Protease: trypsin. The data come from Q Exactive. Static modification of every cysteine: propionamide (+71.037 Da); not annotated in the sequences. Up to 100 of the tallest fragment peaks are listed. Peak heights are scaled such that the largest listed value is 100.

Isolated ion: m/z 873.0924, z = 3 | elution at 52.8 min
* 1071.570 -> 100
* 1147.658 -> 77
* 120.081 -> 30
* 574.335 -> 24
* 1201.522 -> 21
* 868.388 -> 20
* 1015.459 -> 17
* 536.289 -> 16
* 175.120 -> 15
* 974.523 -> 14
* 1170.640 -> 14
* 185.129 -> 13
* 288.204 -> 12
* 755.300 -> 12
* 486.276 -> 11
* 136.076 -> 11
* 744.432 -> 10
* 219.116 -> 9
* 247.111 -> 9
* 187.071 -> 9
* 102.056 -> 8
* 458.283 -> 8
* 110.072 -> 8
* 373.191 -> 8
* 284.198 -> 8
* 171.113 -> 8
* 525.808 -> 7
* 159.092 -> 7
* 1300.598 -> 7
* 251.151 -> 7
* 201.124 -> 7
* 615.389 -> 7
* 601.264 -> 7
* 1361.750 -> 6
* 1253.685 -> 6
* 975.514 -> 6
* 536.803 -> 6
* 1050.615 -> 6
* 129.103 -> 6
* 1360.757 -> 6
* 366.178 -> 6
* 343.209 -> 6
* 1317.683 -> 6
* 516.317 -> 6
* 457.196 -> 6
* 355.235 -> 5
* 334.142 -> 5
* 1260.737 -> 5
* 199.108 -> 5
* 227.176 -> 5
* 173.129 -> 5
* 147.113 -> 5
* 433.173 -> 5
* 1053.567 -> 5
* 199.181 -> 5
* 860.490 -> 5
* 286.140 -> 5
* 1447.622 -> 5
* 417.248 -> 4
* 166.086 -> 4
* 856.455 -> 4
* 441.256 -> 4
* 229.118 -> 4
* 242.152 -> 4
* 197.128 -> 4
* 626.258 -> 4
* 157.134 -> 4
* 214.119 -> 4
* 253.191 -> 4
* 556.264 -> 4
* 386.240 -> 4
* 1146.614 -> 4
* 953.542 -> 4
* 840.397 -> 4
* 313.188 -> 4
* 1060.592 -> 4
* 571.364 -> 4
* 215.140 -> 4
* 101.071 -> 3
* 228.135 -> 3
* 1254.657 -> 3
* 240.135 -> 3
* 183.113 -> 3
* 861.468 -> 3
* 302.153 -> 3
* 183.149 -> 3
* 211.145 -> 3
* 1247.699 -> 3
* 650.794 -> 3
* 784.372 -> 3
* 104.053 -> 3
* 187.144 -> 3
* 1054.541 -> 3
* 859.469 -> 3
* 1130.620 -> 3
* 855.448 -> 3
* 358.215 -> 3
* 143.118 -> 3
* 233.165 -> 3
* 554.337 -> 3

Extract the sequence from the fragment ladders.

With m/z 873.0924 and charge 3+, the precursor has a neutral mass of 2616.255 Da.

y ions, from the C-terminus, starting at water plus a proton (19.018):
y1 175.120: +156.102 = R
y2 288.204: +113.084 = L/I
y3 417.248: +129.044 = E
y4 516.317: +99.069 = V
y5 615.389: +99.072 = V
y6 744.432: +129.043 = E
y8 974.523: +230.091 = possibly E + T, or M + V
y9 1071.570: +97.047 = P
y10 1170.640: +99.070 = V
y11 1317.683: +147.043 = M(+15.99)
Whole peptide (MH+) minus the last y ion: 1299.58 = residues left unassigned

Stepping through the b ions from the N-terminus, beginning from a proton (1.007):
b2 251.151: +250.144 = possibly H + L/I
b3 366.178: +115.027 = D
b5 626.258: +260.080 = possibly E + M
b6 755.300: +129.042 = E
b7 868.388: +113.088 = L/I
b8 1015.459: +147.071 = F
b(n) 1201.522: +186.063 = possibly W, or A + D, or E + G
b(n) 1300.598: +99.076 = V
b(n) 1447.622: +147.024 = M(+15.99)

Result: {250.144}D{260.080}ELF{186.063}VM(ox)VP{230.091}EVVELR, incomplete where a mass is shown. Each L may be isoleucine.

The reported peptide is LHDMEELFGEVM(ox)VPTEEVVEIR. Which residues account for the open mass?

LH weighs 250.143, for the gap of 250.144.
ME weighs 260.083, for the gap of 260.080.
GE weighs 186.064, for the gap of 186.063.
TE weighs 230.090, for the gap of 230.091.
Calculated mass 2616.245 Da; observed 2616.255 Da.

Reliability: confident, 99%
Explained peaks:
  175.120 y1 +R
  288.204 y2 +I
  417.248 y3 +E
  516.317 y4 +V
  615.389 y5 +V
  744.432 y6 +E
  974.523 y8 +TE
  1071.570 y9 +P
  536.289 y9++
  1170.640 y10 +V
  1317.683 y11 +M(ox)
  251.151 b2 +LH
  366.178 b3 +D
  626.258 b5 +ME
  755.300 b6 +E
  868.388 b7 +L
  1015.459 b8 +F
  1201.522 b10 +GE
  601.264 b10++
  1300.598 b11 +V
  650.794 b11++
  1447.622 b12 +M(ox)
  855.448 y7-H2O
  856.455 y7-NH3
  1053.567 y9-H2O
  1054.541 y9-NH3
  1253.685 y11-CH4SO
  840.397 a7
  171.113 PT-CO internal
  187.071 GE internal
  197.128 VP internal
  199.108 PT internal
  201.124 EV-CO internal
  219.116 VM(ox)-CO internal
  229.118 EV internal
  247.111 VM(ox) internal
  286.140 GEV internal
  334.142 FGE internal
  457.196 PTEE internal
  556.264 PTEEV internal
  102.056 imm E
  104.053 imm M
  110.072 imm H
  120.081 imm F